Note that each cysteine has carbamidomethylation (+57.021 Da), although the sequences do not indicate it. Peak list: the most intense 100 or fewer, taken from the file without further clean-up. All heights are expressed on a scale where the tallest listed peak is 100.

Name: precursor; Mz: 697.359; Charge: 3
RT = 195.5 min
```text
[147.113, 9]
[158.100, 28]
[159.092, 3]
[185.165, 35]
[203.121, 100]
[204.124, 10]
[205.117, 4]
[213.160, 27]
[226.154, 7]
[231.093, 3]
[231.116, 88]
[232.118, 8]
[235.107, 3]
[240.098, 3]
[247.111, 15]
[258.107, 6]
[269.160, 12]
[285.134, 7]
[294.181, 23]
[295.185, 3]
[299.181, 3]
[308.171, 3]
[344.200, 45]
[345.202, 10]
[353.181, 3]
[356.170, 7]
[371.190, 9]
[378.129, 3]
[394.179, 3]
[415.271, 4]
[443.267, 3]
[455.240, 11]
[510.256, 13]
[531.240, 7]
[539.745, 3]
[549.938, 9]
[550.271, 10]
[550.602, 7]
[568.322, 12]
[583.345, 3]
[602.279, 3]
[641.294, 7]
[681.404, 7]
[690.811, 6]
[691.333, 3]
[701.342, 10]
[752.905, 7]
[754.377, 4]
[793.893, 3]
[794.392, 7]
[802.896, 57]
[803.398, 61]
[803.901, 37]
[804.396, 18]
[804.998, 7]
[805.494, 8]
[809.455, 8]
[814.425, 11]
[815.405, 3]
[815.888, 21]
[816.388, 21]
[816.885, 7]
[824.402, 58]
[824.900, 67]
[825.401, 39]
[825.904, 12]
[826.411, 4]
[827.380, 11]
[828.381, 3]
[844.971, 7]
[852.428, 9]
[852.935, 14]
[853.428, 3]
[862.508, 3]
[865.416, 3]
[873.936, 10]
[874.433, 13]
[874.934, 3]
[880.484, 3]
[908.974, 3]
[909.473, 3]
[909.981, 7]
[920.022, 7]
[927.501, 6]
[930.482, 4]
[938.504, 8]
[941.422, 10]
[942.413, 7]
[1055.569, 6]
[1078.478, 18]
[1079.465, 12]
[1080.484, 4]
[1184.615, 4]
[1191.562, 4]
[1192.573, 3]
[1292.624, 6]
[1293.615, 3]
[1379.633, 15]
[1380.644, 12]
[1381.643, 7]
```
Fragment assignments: y1 at 147.113, y2 at 294.181, y4 at 510.256, y5 at 641.294, y6 at 827.380, y7 at 941.422, y8 at 1078.478, y8 2+ at 539.745, y9 at 1191.562, y10 at 1292.624, y11 at 1379.633, y13 2+ at 824.402, y14 2+ at 873.936, y15 2+ at 930.482, b2 at 231.116, b3 at 344.200, b4 at 443.267, y13-H2O 2+ at 815.405, y13-NH3 2+ at 815.888, y14-NH3 2+ at 865.416, a2 at 203.121, a4 at 415.271, internal-VL-CO at 185.165, internal-VL at 213.160, internal-PK(carb) at 269.160, immonium W at 159.092, a2 isotope at 204.124, b2 isotope at 232.118, y2 isotope at 295.185, b3 isotope at 345.202, y13-NH3 2+ isotope at 816.388, y13-NH3 2+ 2nd isotope at 816.885, y13 2+ isotope at 824.900, y13 2+ 2nd isotope at 825.401, y13 2+ 3rd isotope at 825.904, y6 isotope at 828.381, y14 2+ isotope at 874.433, y14 2+ 2nd isotope at 874.934, y9 isotope at 1192.573, y11 isotope at 1380.644, y11 2nd isotope at 1381.643
Potential peptides:
- MVLVPK(carb)STLHNWMSEFK [98%]
Modifications: carbamylation on K6; Elemental formula: C95H148N24O25S2; Calculated mass: 2089.0489 Da; Share of listed intensity explained: 59%; Protein match: SWI/SNF-related matrix-associated actin-dependent regulator of chromatin subfamily A member 5 (SMARCA5, O60264); Taxon: Homo sapiens; Neutral mass: 2089.055 Da; Order not fixed by the main ion series: M1-V2, P5-K6, S14-E15

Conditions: The origin of the sample is Homo sapiens. Conditions of this sample: strain: LoVo. The data were collected using HCD fragmentation.